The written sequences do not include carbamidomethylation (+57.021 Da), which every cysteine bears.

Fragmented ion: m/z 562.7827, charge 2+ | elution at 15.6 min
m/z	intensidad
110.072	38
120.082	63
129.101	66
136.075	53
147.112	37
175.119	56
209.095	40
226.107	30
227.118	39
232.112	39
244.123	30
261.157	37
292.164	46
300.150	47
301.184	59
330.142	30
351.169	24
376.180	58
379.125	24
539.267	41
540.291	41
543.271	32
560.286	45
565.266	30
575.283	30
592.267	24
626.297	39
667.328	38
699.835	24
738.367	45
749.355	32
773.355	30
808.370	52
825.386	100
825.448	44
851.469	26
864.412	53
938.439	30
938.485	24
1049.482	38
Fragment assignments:
147.112	y1 +K
261.157	y2 +N
376.180	y3 +D
667.328	y5 +YK
738.367	y6 +A
938.485	y8 +IS
300.150	b3 +DAI
864.412	b8
129.101	y1-18
244.123	y2-17
808.370	y7-17
136.075	imm Y
Best candidate: DAISAYKDNK, 99%
Intensity explained: 33%
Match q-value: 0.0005
Protein's organism: Mus musculus
Residues the ladder does not order: D1-A2, Y6-K7

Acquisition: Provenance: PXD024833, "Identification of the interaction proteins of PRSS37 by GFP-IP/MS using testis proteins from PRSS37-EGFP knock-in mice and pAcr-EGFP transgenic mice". The sample analysed here came from Mus musculus. Digestion protease: trypsin. The experiment used TripleTOF 5600 as its mass spectrometer.